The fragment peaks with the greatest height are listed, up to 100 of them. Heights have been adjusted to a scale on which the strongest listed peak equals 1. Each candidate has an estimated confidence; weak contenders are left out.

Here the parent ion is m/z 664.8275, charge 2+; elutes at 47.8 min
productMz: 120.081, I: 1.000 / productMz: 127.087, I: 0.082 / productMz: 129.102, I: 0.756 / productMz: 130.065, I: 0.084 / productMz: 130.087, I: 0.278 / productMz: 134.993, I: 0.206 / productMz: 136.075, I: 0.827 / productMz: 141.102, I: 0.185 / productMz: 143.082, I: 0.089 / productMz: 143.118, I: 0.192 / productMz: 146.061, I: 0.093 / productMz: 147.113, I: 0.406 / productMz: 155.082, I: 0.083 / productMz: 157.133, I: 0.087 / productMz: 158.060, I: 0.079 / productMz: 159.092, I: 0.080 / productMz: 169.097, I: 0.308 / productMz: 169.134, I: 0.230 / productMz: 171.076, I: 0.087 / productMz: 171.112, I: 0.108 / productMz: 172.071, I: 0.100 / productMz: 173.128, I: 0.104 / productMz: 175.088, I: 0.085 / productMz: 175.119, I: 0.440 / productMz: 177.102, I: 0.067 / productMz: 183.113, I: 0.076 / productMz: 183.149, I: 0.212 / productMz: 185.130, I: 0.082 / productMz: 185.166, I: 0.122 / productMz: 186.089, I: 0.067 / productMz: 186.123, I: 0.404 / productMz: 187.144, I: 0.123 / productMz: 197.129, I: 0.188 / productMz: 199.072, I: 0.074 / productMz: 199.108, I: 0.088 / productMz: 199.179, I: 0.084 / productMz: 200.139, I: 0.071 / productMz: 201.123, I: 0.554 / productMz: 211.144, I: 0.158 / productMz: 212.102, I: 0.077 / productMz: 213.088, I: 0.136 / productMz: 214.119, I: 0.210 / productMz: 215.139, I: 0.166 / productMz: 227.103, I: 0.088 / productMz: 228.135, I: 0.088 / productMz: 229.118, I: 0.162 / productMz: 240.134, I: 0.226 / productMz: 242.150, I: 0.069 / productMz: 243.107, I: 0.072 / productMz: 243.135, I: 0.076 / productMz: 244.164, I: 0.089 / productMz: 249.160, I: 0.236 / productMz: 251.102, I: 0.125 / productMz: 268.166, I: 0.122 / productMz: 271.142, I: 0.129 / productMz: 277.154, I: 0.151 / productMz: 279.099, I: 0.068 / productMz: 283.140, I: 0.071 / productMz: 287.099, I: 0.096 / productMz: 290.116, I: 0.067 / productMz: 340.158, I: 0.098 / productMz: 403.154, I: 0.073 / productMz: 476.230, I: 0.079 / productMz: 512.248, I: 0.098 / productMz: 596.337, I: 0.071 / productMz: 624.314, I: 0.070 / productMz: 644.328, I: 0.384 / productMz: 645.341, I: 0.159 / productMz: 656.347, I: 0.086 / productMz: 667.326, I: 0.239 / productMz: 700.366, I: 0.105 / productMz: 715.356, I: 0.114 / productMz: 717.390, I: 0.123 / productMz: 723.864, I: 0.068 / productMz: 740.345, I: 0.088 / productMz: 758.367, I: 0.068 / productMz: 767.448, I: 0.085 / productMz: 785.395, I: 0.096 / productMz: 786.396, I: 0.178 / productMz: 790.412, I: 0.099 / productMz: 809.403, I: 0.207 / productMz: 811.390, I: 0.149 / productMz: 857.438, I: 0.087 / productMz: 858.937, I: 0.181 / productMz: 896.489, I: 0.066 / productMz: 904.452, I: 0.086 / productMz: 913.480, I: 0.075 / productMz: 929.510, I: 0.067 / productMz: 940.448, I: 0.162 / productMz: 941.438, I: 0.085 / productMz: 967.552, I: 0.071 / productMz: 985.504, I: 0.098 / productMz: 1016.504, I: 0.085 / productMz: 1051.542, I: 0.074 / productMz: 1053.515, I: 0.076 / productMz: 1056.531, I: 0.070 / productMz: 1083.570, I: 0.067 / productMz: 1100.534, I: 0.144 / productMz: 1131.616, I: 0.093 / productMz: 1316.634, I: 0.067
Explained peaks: 175.119 [y1]; 512.248 [y4]; 740.345 [y6]; 811.390 [y7]; 940.448 [y8]; 1053.515 [y9]; 904.452 [b9]; 120.081 [immonium F]; 136.075 [immonium Y]
Match: GAFLEALDSYSR
Confidence: 99%
Chemical formula: C59H89N15O20; Precursor error: -0.3 ppm; Matched intensity: 19%; Precursor neutral mass: 1327.640 Da

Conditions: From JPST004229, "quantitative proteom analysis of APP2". The sample under study is from Arabidopsis thaliana. The study examines how Rubisco large subunit (RbcL) in Arabidopsis is processed at its N-terminus by chloroplast aminopeptidases (MetAP1C, AMPP2) and the acetyltransferase GNAT7. It asks how disrupting this pathway affects Rubisco assembly, stimulation and stability. This dataset is a quantitative proteome analysis related to AMPP2. The digest was prepared with trypsin. Fragmentation was carried out by HCD, with Orbitrap Exploris 480 as the instrument.